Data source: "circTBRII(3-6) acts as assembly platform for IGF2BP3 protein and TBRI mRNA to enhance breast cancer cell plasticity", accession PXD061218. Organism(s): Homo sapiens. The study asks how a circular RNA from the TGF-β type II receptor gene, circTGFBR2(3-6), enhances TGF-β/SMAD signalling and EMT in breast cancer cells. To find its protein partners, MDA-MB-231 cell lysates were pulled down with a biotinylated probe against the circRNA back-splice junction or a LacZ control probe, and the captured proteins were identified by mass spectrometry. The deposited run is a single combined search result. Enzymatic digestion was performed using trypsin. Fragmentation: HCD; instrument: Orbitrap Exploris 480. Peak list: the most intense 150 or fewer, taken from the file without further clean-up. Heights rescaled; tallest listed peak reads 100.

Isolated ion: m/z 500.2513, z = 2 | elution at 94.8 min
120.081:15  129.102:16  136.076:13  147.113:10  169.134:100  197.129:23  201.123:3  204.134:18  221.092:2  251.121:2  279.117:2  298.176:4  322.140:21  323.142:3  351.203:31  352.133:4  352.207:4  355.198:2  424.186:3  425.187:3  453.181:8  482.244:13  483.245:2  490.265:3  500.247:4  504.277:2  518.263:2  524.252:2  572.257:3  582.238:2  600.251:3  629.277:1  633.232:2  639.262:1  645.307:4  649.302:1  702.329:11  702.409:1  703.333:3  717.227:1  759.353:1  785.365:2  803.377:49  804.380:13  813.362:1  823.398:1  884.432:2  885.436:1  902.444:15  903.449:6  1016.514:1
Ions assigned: 147.113 -> y1 +K | 204.134 -> y2 +G | 351.203 -> y3 +F | 482.244 -> y4 +M | 645.307 -> y5 +Y | 702.329 -> y6 +G | 803.377 -> y7 +T | 902.444 -> y8 +V | 197.129 -> b2 +PV | 298.176 -> b3 +T | 355.198 -> b4 +G | 518.263 -> b5 +Y | 649.302 -> b6 +M | 129.102 -> y1-H2O | 785.365 -> y7-H2O | 884.432 -> y8-H2O | 169.134 -> a2 | 490.265 -> a5 | 201.123 -> internal VT | 221.092 -> internal GY | 251.121 -> internal MF-CO | 279.117 -> internal MF | 322.140 -> internal TGY | 352.133 -> internal GYM | 453.181 -> internal TGYM | 120.081 -> immonium F | 136.076 -> immonium Y | 323.142 -> internal TGY 13C | 352.207 -> y3 13C | 483.245 -> y4 13C | 703.333 -> y6 13C | 804.380 -> y7 13C | 885.436 -> y8-H2O 13C | 903.449 -> y8 13C
ID: PVTGYMFGK - 99%
Mods: none | Chemical formula: C47H70N10O12S | Calculated mass: 998.4895 Da | Matched intensity: 93% | Backbone bonds with an ion: 8 of 8 | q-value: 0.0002 | Protein: Poly [ADP-ribose] polymerase 1 (PARP1, P09874) | Residues: 885-893 | Observed mass: 998.488 Da | Residues whose order the peaks leave open: none